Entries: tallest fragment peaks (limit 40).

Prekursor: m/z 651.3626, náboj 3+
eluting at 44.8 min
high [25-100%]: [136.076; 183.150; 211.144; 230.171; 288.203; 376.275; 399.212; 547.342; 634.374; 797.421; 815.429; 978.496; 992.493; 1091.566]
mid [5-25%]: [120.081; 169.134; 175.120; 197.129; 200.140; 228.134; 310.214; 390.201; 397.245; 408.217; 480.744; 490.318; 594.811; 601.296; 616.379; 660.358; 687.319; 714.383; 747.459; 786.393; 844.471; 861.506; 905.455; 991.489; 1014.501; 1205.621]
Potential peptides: {"(+229.16)-C(+57.02)PNLTYLNLSGNK(+229.16)": "99%"}
Mods: a TMT 6/10/11-plex tag on the N-terminus, carbamidomethylation on C1 and a TMT 6/10/11-plex tag on K13 | Molecular formula: C80[13C]8H144N20[15N]2O25S | Precursor mass error: +2.9 ppm | Share of listed intensity explained: 55% | Bonds covered: 11 of 12 | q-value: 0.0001 | Source protein: Acidic leucine-rich nuclear phosphoprotein 32 family member E (Anp32e, Q5XIE0) | Precursor neutral mass: 1951.066 Da
Peak labels: y1 = 376.275, y2 = 490.318, y3 = 547.342, y4 = 634.374, y5 = 747.459, y6 = 861.506, b1 = 390.201, b3 = 601.296, b4 = 714.383, b5 = 815.429, b6 = 978.496, b7 = 1091.566, b8 = 1205.621, y6-NH3 = 844.471, b5-H2O = 797.421, int(NL-CO) = 200.140, int(NL) = 228.134, Imm-Y = 136.076, tag ion = 230.171

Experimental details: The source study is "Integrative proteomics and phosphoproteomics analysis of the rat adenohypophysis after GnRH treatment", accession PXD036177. Sample: Rattus norvegicus. Experimental condition: material: adenohypophysis; multiplexed conditions: negative control and GnRH (gonadorelin) treated. enzyme=trypsin. The fragmentation method was HCD, and the measurements were made on Q Exactive HF.